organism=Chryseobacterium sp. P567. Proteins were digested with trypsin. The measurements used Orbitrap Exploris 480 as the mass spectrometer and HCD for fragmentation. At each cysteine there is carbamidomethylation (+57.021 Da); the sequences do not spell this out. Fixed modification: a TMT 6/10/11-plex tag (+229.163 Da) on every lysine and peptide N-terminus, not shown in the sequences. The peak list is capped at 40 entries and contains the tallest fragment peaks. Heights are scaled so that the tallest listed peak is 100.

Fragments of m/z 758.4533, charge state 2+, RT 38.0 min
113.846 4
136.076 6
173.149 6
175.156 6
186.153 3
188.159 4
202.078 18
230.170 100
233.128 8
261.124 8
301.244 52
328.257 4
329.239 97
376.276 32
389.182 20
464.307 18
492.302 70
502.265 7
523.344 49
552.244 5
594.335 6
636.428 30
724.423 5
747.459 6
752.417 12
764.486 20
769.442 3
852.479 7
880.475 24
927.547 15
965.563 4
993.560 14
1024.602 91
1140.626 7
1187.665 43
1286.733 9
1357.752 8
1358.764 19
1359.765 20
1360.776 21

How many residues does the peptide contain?
It contains 8 residues.

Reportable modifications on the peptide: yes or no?
No modifications to list.

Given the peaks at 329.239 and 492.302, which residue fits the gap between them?
A difference of 163.063 is observed; it matches tyrosine (Y), residue mass 163.063.

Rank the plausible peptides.
VYPYQIFK (99%)

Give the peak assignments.
tag ion (230.170), b_1+ (329.239), y_6+ (1024.602), b_2+ (492.302), a_1+ (301.244), y_2+ (523.344), y_7+ (1187.665), y_1+ (376.276), y_3+ (636.428), b_5+ (880.475), internal-PYQ (389.182), y_4+ (764.486), a_2+ (464.307), y_5+ (927.547), b_6+ (993.560), b_4+ (752.417), internal-YP (261.124), internal-YP-CO (233.128), internal-PYQI (502.265), a_5+ (852.479), b_7+ (1140.626), Y immonium (136.076), y_7++ (594.335), y_4-NH3+ (747.459), a_4+ (724.423), internal-YPYQ (552.244), a_6+ (965.563)